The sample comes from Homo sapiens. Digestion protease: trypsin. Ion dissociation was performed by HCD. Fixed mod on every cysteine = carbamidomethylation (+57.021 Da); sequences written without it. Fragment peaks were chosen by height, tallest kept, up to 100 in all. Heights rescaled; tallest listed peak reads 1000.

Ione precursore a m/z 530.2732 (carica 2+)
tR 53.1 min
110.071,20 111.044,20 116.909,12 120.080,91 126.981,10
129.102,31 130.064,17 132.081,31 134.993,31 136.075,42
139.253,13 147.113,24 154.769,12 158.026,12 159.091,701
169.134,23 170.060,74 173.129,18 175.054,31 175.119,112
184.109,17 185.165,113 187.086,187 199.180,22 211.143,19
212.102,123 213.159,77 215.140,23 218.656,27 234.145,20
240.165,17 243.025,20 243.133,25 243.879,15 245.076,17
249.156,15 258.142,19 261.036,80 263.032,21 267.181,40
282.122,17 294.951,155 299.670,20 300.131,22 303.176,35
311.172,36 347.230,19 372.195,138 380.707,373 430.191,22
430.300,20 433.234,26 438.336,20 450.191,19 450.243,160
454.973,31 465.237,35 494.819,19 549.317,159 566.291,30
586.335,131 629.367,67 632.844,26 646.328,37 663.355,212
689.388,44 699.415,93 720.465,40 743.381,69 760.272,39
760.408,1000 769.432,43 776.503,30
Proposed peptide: (ac)-AWPNVFQR (prob. 99%)
Modified residues: acetylation on the N-terminus; Molecular formula: C50H70N14O12; Precursor mass error: +2.0 ppm; Backbone bonds with an ion: 6 of 7; Protein: Sugar phosphate exchanger 3 (SLC37A3, Q8NCC5); Location: 2-9; Protein's organism: Homo sapiens; Neutral mass: 1058.532 Da; Stretches of unproven order: A1-W2
Peaks accounted for:
y1+ 175.12
y2+ 303.18
y3+ 450.24
y4+ 549.32
y5+ 663.36
y6+ 760.41
y6++ 380.71
b2+ 300.13
y5-NH3+ 646.33
y6-NH3+ 743.38
y6-NH3++ 372.20
y7-NH3++ 465.24
b2-H2O+ 282.12
internal PN-CO 184.11
internal PN 212.10
internal PNV 311.17
Imm-F 120.08
Imm-W 159.09